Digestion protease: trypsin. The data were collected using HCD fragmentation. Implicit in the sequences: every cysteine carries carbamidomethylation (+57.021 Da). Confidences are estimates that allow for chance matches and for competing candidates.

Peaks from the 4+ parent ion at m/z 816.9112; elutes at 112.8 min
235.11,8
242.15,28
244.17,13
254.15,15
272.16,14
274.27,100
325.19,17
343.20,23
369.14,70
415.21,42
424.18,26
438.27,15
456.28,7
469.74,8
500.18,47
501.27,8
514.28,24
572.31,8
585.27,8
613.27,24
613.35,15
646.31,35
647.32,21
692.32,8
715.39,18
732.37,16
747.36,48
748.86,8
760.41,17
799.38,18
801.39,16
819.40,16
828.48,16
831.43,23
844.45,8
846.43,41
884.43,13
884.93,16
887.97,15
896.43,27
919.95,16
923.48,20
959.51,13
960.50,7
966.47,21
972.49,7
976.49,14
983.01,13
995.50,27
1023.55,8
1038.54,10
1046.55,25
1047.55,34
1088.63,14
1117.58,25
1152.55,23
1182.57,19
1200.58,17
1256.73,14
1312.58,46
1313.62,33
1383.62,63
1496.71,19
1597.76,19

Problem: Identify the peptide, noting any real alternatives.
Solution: DGKVGFQSFFSLIAGLTIACNDYFVVHMK
Certainty: 0.99

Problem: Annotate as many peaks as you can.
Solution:
ion	m/z
y11	1383.62
y10	1312.58
y3	415.21
IAG internal	242.15
y4	514.28
AGLT internal	343.20
y9	1152.55
b9	966.47
y7	923.48
b11-H2O	1182.57
y13	1597.76
y12	1496.71
y13 2+	799.38
b11	1200.58
y6	760.41
b8-H2O	801.39
y15 2+ iso1	884.93
b8	819.40
y16 2+	919.95
b7	732.37
GLT-H2O internal	254.15
y5	613.35
GLT internal	272.16
y17 2+	976.49
y15 2+	884.43
y11 2+	692.32
y12 2+	748.86

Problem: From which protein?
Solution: Protein S100-A10 (S100A10, P60903), residues 64 to 92.

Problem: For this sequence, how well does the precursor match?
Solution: Expected m/z 816.9110; deviation +0.3 ppm.